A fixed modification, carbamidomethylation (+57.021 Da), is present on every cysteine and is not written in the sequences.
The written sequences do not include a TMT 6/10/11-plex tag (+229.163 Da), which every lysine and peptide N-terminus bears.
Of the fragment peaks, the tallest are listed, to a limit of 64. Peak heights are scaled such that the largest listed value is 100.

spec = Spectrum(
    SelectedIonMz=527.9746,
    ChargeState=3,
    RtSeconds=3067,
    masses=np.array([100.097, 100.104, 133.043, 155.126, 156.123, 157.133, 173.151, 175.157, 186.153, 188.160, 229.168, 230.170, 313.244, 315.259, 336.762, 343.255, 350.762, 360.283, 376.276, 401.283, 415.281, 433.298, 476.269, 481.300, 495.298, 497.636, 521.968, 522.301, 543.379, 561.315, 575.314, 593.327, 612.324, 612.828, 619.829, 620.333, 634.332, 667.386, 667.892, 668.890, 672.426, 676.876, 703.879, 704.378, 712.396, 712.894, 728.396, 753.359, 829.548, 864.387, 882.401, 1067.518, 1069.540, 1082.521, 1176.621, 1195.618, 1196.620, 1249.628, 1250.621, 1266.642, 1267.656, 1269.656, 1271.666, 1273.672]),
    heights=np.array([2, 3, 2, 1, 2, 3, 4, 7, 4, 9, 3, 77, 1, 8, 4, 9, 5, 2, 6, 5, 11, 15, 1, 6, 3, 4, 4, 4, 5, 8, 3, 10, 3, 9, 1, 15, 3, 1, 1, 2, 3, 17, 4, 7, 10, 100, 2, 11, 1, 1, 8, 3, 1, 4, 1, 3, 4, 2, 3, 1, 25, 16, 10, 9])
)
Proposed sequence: LKECCGK
Confidence in the match: firm, 99%
Molecular formula: C59[13C]12H123N14[15N]3O18S2
Theoretical neutral mass: 1580.8987 Da
Error: +2.1 ppm
Intensity explained: 38%
Cleavages seen: 6 of 6
Protein match: Albumin (ALB, P49064)
Protein positions: 299-305
Order taken from the database: none
Ion assignments: 230.170: intact tag, 620.333: y6^2, 433.298: y2, 753.359: y4, 415.281: b3^2, 593.327: y3, 343.255: b1, 315.259: a1, 882.401: y5, 376.276: y1, 350.762: b2^2, 522.301: precursor-NH3^3, 521.968: precursor-H2O^3, 495.298: b4^2, 575.314: b5^2, 133.043: immonium C(cam), 829.548: b3, 864.387: y5-H2O

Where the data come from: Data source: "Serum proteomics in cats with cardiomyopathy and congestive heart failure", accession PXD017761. The biological source of the sample is Felis catus. Experimental condition: material: serum. Proteolytic enzyme: trypsin. Instrument used: Q Exactive.